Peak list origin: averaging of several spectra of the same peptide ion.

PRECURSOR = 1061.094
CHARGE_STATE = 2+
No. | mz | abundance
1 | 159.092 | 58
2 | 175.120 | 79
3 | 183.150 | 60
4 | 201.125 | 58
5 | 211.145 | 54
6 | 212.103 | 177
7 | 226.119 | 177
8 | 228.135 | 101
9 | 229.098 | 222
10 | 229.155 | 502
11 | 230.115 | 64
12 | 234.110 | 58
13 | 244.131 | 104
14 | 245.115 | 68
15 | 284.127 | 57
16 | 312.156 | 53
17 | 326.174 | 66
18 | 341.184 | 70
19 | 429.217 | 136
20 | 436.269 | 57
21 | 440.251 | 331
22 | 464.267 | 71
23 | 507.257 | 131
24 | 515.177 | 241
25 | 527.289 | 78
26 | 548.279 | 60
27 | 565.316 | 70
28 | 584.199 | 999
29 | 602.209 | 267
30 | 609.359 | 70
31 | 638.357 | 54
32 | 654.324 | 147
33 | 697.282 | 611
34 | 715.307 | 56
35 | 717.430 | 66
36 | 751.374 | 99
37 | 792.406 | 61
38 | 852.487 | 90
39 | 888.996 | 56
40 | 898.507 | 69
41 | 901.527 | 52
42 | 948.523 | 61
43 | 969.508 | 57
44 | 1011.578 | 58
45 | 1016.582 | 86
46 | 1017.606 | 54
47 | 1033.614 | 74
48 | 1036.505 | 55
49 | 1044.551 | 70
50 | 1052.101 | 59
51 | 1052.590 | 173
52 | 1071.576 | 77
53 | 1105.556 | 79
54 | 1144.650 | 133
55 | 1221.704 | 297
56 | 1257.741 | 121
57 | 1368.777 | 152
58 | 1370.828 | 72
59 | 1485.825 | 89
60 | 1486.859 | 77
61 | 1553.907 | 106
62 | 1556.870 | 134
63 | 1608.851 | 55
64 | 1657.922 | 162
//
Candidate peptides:
1. INVHTADILQWITLQTVR - very strong
PTMs: none; Molecular formula: C96H157N27O27; Theoretical neutral mass: 2120.1742 Da; Intensity explained: 21%; Backbone bonds with an ion: 10 of 17; Order taken from the database: I1-N2, V3-H4, W11-I12, T13-V17
Annotated peaks:
175.12,y1
717.43,y6
1016.58,y8
1144.65,y9
1257.74,y10
1370.83,y11
1485.83,y12
1556.87,y13
1657.92,y14
228.14,b2
464.27,b4
565.32,b5
751.37,b7
889.00,y15-H2O++
548.28,b5-NH3
436.27,a4
1052.10,parent-H2O++
1052.59,parent-NH3++
159.09,immonium W

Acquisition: Taxonomy: Escherichia coli. Fragmentation: HCD.